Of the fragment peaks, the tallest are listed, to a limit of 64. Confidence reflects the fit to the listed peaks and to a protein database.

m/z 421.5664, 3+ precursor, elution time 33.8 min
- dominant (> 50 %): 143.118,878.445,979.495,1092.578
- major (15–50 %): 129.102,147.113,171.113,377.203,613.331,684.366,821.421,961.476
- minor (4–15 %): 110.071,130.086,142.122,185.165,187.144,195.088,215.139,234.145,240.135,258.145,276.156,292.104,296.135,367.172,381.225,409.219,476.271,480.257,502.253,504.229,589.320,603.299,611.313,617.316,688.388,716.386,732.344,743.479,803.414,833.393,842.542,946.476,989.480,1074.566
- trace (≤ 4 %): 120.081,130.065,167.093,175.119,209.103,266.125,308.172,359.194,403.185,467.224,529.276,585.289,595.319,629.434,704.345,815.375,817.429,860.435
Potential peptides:
1. AVLTGHAHVTEK (99%)
Calculated monoisotopic mass: 1261.6779 Da
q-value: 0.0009
Order not fixed by the main ion series: A1-V2
Fragment annotation: y1 = 147.113; y2 = 276.156; y3 = 377.203; y4 = 476.271; y5 = 613.331; y6 = 684.366; y7 = 821.421; y8 = 878.445; y9 = 979.495; y10 = 1092.578; b2 = 171.113; y1-H2O = 129.102; y1-NH3 = 130.086; y2-H2O = 258.145; y3-H2O = 359.194; y5-H2O = 595.319; y7-H2O = 803.414; y8-H2O = 860.435; y9-H2O = 961.476; y10-H2O = 1074.566; a2 = 143.118; int GH-CO = 167.093; int LT-CO = 187.144; int GH = 195.088; int HA = 209.103; int LT = 215.139; int GHA = 266.125; int TGH = 296.135; int AHV = 308.172; int TGHA = 367.172; int GHAH = 403.185; int LTGH = 409.219; int HVTE = 467.224; H immonium = 110.071

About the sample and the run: Proteins were digested with trypsin. The measurements were made on Orbitrap Exploris 480.